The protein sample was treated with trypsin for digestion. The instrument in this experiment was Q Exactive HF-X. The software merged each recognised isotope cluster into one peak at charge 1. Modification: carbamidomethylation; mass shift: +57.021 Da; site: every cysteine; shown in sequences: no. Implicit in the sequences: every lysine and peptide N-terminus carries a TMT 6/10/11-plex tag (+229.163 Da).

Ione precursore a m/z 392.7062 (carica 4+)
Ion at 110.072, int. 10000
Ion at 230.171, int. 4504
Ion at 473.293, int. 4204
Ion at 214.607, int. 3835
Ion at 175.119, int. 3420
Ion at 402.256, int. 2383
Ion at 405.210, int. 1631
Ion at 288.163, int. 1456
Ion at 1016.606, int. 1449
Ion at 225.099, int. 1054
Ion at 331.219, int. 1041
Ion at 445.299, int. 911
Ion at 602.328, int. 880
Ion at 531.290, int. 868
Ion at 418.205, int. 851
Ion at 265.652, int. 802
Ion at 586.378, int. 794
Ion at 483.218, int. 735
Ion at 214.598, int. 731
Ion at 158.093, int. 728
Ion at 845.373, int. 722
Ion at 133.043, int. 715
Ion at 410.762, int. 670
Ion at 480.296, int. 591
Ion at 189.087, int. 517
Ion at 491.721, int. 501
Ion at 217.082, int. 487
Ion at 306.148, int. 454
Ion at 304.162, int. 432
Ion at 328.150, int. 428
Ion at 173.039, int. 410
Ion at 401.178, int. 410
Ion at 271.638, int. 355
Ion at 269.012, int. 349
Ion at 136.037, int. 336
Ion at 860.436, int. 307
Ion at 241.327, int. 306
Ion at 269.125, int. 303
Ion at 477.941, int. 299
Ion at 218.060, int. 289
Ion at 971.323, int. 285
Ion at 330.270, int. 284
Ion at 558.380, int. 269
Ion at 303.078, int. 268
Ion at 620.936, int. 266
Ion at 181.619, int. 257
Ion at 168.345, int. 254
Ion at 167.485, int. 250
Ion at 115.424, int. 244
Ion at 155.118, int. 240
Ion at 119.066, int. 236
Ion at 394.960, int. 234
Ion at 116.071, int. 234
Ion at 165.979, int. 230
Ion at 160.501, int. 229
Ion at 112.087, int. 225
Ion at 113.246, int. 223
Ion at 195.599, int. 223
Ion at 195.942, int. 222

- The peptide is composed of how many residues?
  Number of residues: 12.

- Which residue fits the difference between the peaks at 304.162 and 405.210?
  Gap of 101.048 observed, consistent with residue mass 101.048 for threonine (T).

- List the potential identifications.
  TAALHSESHTER
Estimated probability: 99%

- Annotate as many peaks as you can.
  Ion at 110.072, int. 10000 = imm H
Ion at 230.171, int. 4504 = whole tag
Ion at 473.293, int. 4204 = b3
Ion at 214.607, int. 3835 = n/a
Ion at 175.119, int. 3420 = y1
Ion at 402.256, int. 2383 = b2
Ion at 405.210, int. 1631 = y3
Ion at 288.163, int. 1456 = n/a
Ion at 1016.606, int. 1449 = n/a
Ion at 225.099, int. 1054 = internal-HS
Ion at 331.219, int. 1041 = b1
Ion at 445.299, int. 911 = a3
Ion at 602.328, int. 880 = n/a
Ion at 531.290, int. 868 = n/a
Ion at 418.205, int. 851 = n/a
Ion at 265.652, int. 802 = n/a
Ion at 586.378, int. 794 = b4
Ion at 483.218, int. 735 = n/a
Ion at 214.598, int. 731 = n/a
Ion at 158.093, int. 728 = y1-NH3
Ion at 845.373, int. 722 = y7
Ion at 133.043, int. 715 = n/a
Ion at 410.762, int. 670 = n/a
Ion at 480.296, int. 591 = n/a
Ion at 189.087, int. 517 = internal-SE-CO
Ion at 491.721, int. 501 = y8²⁺
Ion at 217.082, int. 487 = internal-SE
Ion at 306.148, int. 454 = y5-H2O²⁺
Ion at 304.162, int. 432 = y2
Ion at 328.150, int. 428 = y8³⁺
Ion at 173.039, int. 410 = n/a
Ion at 401.178, int. 410 = n/a
Ion at 271.638, int. 355 = y4²⁺
Ion at 269.012, int. 349 = n/a
Ion at 136.037, int. 336 = n/a
Ion at 860.436, int. 307 = n/a
Ion at 241.327, int. 306 = n/a
Ion at 269.125, int. 303 = n/a
Ion at 477.941, int. 299 = n/a
Ion at 218.060, int. 289 = n/a
Ion at 971.323, int. 285 = n/a
Ion at 330.270, int. 284 = n/a
Ion at 558.380, int. 269 = a4
Ion at 303.078, int. 268 = n/a
Ion at 620.936, int. 266 = n/a
Ion at 181.619, int. 257 = n/a
Ion at 168.345, int. 254 = n/a
Ion at 167.485, int. 250 = n/a
Ion at 115.424, int. 244 = n/a
Ion at 155.118, int. 240 = n/a
Ion at 119.066, int. 236 = n/a
Ion at 394.960, int. 234 = n/a
Ion at 116.071, int. 234 = n/a
Ion at 165.979, int. 230 = n/a
Ion at 160.501, int. 229 = n/a
Ion at 112.087, int. 225 = imm R-NH3
Ion at 113.246, int. 223 = n/a
Ion at 195.599, int. 223 = n/a
Ion at 195.942, int. 222 = n/a

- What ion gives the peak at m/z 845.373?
  For m/z 845.373, the assignment is y7: the last 7 residues (SESHTER), charge 1+.

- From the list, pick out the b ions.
  b1, b2, b3 and b4.

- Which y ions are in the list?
  y1, y2, y3, y4, y7 and y8.